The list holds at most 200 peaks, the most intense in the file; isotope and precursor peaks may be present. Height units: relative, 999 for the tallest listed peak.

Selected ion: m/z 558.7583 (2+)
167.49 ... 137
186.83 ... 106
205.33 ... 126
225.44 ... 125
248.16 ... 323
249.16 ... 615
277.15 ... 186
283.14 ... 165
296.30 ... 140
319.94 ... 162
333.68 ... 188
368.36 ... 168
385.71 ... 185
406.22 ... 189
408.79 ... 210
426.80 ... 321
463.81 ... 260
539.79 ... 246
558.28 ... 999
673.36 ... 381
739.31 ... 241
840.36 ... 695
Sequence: LYTDMSMQK, probability 50%
Explained peaks:
249.16 a2
277.15 b2
406.22 y3
739.31 y6
840.36 y7

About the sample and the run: Sample organism: Arabidopsis thaliana. For digestion, trypsin was used.